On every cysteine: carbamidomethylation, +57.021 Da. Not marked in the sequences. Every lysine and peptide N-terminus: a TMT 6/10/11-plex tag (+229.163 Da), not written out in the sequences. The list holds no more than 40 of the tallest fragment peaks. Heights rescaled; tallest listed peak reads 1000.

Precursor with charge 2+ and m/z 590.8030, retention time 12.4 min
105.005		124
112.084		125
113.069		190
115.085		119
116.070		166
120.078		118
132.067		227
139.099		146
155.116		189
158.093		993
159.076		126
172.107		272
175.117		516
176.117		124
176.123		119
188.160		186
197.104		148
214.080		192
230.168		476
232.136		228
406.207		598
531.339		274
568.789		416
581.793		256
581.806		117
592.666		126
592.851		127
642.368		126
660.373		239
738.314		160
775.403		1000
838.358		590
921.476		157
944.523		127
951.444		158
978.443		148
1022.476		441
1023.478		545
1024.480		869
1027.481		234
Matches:
1. LTSEDSSGR - 99%
Modified residues: only the fixed ones; Molecular formula: C44[13C]4H82N13[15N]O20; Explained intensity: 46%; Precursor neutral mass: 1179.591 Da; Order not shown by the fragments: T2-S3
Fragment ions:
158.093 → y1-NH3
175.117 → y1
230.168 → intact tag
232.136 → y2
406.207 → y4
531.339 → b3
581.793 → p-H2O²⁺
642.368 → b4-H2O
660.373 → b4
775.403 → b5
838.358 → y8

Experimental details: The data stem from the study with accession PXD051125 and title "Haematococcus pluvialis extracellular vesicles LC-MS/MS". The study profiles the proteins of extracellular vesicles isolated from the culture medium of the microalga Haematococcus pluvialis at three growth stages (green vegetative motile, green nonmotile, red nonmotile cyst), grown under high light and sodium acetate stress. Two biological replicates per stage were TMT-labelled, pooled, and fractionated by HPLC before LC-MS/MS. Recorded for this sample: organism: Haematococcus pluvialis; material: extracellular vesicles from culture medium; treatment: high light (350 µmol/m2/s) and sodium acetate (45 mM) stress; extract: exosome protein extraction kit, tryptic peptides; method: TMT labelling, HPLC fractionation, LC-MS/MS. Proteolysis: trypsin.